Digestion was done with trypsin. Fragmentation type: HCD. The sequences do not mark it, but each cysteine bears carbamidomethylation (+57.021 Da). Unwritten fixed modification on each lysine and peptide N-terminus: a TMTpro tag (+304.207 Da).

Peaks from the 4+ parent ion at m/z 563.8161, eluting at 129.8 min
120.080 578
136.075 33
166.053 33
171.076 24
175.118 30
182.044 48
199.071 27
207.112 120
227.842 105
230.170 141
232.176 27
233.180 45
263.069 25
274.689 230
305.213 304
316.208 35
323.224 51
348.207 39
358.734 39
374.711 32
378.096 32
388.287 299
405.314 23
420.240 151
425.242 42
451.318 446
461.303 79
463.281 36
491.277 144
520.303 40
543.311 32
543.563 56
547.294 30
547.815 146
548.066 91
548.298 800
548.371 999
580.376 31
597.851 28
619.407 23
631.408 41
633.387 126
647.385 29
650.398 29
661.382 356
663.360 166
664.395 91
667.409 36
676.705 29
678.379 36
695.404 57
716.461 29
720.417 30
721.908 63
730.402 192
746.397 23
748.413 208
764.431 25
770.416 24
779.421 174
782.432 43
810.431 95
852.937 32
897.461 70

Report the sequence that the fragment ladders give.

The precursor ion at m/z 563.8161 carries charge 4+, so its neutral mass is 2251.235 Da.

y ions in order from the C-terminus, measured from water plus a proton (19.018):
y1 451.318: +432.300 = K(+304.21)
y2 548.371: +97.053 = P
y3 695.404: +147.033 = M(+15.99)
y4 810.431: +115.027 = D
From the final y ion to the whole peptide (MH+): 1441.81 = an open gap

b ladder (N-terminus first), start = proton (1.007):
b1 420.240: +419.233 = D with the terminal +304.21
b2 491.277: +71.037 = A
b3 548.298: +57.021 = G
b4 661.382: +113.084 = L/I
b5 748.413: +87.031 = S

Joining the ladders at b 748.413 and y 810.431: 694.41 = an open gap

From these steps alone: DAGLS[694.41]DM(+15.99)PK. L stands for leucine or isoleucine, which have the same mass.

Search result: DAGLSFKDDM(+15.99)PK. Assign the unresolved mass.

FK(+304.21)D weighs 694.397, for the gap of 694.41.
Peptide mass: 2251.234 Da (calculated).

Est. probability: 0.99
Annotation: 548.371 y2, 548.298 b3, 120.080 Imm-F, 451.318 y1, 661.382 b4, 305.213 whole tag, 274.689 y2++, 748.413 b5, 730.402 b5-H2O, 779.421 b9++, 663.360 int(KDD), 420.240 b1, 547.815 prec-CH4SO++++, 491.277 b2, 633.387 a4, 810.431 y4, 548.066 prec-CH4SO++++ 13C, 664.395 b7++, 721.908 b8++, 695.404 y3, 782.432 int(SFKD), 631.408 y3-CH4SO, 520.303 a3, 348.207 y3++, 463.281 a2, 667.409 int(SFK), 678.379 y3-NH3, 316.208 y3-CH4SO++, 378.096 int(DDM(+15.99)), 852.937 b10++, 580.376 int(FK), 720.417 a5, 263.069 int(DM(+15.99)), 770.416 b9-H2O++